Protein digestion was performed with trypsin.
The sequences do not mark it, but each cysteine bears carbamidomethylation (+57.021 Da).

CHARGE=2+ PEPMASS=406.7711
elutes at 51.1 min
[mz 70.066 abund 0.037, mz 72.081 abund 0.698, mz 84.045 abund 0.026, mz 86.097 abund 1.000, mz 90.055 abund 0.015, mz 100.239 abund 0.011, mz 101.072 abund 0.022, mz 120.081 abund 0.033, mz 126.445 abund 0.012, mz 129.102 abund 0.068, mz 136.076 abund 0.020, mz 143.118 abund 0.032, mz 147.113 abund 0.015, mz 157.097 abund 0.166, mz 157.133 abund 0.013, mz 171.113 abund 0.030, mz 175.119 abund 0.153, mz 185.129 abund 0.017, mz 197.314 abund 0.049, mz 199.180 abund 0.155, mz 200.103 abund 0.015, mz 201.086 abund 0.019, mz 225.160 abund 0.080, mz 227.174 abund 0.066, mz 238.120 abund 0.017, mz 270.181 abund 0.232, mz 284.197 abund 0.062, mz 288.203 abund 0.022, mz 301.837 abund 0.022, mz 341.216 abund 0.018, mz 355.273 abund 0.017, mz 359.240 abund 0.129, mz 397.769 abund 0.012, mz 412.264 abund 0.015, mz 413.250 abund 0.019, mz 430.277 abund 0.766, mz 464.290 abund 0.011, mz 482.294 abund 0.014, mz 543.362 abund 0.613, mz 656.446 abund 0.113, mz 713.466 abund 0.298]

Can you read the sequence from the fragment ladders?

The precursor is at m/z 406.7711, its charge is 2+, and its neutral mass is 811.528 Da.

The y-ion series, read from the C-terminus, with a start of 19.018 (water plus a proton):
y1 175.119: +156.101 = R
y2 288.203: +113.084 = L/I
y3 359.240: +71.037 = A
y4 430.277: +71.037 = A
y5 543.362: +113.085 = L/I
y6 656.446: +113.084 = L/I
y7 713.466: +57.020 = G
Step from the last y ion to MH+: 99.07 = V

The b series is read from the N-terminus and starts from a proton (1.007):
b 157.097: +156.090 = a gap (could be R, or G + V, in either order)
b 270.181: +113.084 = L/I

Peptide match VGLLAALR; calc. mass 811.528 Da. These steps cannot tell L from I.

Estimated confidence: 99%
Peak labels: y1 175.119; y2 288.203; y3 359.240; y4 430.277; y5 543.362; y6 656.446; y7 713.466; b2 157.097; b3 270.181; y4-H2O 412.264; y4-NH3 413.250; a2 129.102; p-H2O 2+ 397.769; internal GL-CO 143.118; internal LA-CO 157.133; internal GL 171.113; internal LA 185.129; internal LL-CO 199.180; internal LL 227.174; internal GLL 284.197; Imm-V 72.081; Imm-L/I 86.097